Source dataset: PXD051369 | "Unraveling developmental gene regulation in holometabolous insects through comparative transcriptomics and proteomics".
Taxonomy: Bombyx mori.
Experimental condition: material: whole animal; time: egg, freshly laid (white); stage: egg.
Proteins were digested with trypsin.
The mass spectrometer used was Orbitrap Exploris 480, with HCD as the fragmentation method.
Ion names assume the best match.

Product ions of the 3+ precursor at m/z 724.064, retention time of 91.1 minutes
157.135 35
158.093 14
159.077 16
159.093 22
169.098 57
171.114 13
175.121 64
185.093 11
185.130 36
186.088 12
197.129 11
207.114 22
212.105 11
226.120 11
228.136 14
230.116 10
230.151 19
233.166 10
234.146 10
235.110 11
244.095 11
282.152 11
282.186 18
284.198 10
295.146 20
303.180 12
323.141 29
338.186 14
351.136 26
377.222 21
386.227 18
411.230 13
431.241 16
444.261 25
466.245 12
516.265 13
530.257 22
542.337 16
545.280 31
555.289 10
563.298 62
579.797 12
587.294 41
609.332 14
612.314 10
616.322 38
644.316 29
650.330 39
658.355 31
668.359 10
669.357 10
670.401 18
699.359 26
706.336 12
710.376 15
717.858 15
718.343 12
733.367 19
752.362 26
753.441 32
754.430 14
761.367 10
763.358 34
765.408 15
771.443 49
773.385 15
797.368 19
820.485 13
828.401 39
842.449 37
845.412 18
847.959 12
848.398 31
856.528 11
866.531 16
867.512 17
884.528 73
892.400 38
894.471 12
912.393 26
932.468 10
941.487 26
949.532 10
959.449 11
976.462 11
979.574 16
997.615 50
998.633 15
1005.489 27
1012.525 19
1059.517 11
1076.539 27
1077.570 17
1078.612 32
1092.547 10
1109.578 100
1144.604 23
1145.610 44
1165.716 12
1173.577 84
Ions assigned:
m/z 175.121: y1 +R
m/z 303.180: y2 +Q
m/z 431.241: y3 +Q
m/z 545.280: y4 +N
m/z 616.322: y5 +A
m/z 763.358: y6 +M[+15.9949]
m/z 892.400: y7 +E
m/z 1005.489: y8 +L
m/z 1173.577: y10 +PA
m/z 587.294: y10^2
m/z 542.337: b5
m/z 670.401: b6 +Q
m/z 771.443: b7 +T
m/z 386.227: b7^2
m/z 884.528: b8 +I
m/z 997.615: b9 +I
m/z 1165.716: b11 +PA
m/z 158.093: y1-NH3
m/z 699.359: y6-CH4SO
m/z 828.401: y7-CH4SO
m/z 941.487: y8-CH4SO
m/z 1012.525: y9-CH4SO
m/z 530.257: y9-NH3^2
m/z 1109.578: y10-CH4SO
m/z 377.222: b7-H2O^2
m/z 282.186: internal IPA
m/z 411.230: internal PALE
Candidate peptides: {"KISNVQTIIPALEM[+15.9949]ANQQR": 0.99}
Formula: C92H160N28O30S
Intensity explained: 40%
Cleavages seen: 13 of 18
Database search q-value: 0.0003
Source protein: Heat shock protein 60 (101741707, A0A8R2AFV9)
Organism: Bombyx mori
Observed mass: 2169.170 Da
Order taken from the database: K1-V5, P10-A11